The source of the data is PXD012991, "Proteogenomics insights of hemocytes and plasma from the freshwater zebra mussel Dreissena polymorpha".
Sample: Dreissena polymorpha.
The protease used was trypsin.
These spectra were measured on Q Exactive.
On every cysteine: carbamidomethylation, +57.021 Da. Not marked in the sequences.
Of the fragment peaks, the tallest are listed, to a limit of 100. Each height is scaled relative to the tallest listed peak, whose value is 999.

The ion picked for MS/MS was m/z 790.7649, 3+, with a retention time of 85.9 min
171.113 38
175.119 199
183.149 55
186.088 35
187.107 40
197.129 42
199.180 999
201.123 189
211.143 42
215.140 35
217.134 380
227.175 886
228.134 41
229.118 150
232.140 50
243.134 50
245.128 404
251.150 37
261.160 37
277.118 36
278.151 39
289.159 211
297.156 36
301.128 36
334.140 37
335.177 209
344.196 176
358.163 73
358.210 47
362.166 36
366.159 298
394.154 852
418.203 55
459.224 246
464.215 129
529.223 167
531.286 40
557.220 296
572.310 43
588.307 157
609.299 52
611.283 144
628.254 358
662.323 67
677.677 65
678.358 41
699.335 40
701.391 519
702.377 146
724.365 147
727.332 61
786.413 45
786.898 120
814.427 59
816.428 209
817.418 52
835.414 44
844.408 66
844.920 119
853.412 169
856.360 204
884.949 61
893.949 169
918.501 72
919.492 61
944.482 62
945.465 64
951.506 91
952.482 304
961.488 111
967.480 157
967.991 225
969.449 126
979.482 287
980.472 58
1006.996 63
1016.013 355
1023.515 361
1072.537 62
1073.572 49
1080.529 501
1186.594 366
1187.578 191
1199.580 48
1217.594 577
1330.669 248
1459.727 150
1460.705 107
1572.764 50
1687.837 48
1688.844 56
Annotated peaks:
- a2, 199.18
- b2, 227.18
- y10, 1217.59
- y6, 701.39
- y9, 1080.53
- internal PF, 245.13
- internal PF-28, 217.13
- y17^2, 1016.01
- y8, 979.48
- y11, 1330.67
- internal PFVD, 459.22
- y2, 289.16
- y7, 816.43
- y1, 175.12
- internal DL-28, 201.12
- internal PFV, 344.20
- y15^2, 893.95
- y5, 588.31
- y16^2, 967.48
- internal DL, 229.12
- y12, 1459.73
- y13^2, 786.90
- internal DLE, 358.16
- y14^2, 844.41
- y17^3, 677.68
- y17-18^2, 1007.00
- y18^2, 1072.54
- y15-18^2, 884.95
- y14+i, 1688.84
- internal LP-28, 183.15
- y3, 418.20
- y10^2, 609.30
- internal LE, 243.13
- y14, 1687.84
- y10-18, 1199.58
- internal LPF, 358.21
- y14-18^2, 835.41
- internal PFVDL, 572.31
- internal LP, 211.14
- y4, 531.29
- internal LG, 171.11
- internal LH, 251.15
- internal LE-28, 215.14
Call: LILPFVDLELHTYDLGIENR - secure
Formula: C110H172N26O32
Calculated monoisotopic mass: 2369.2631 Da
Precursor mass error: +4.1 ppm
Matched intensity: 57%
Backbone bonds with an ion: 18 of 19
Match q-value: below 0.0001
Protein: Isocitrate dehydrogenase [NADP] (DPMN_100112, A0A9D4R7W7)
Species: Dreissena polymorpha
Order not shown by the fragments: none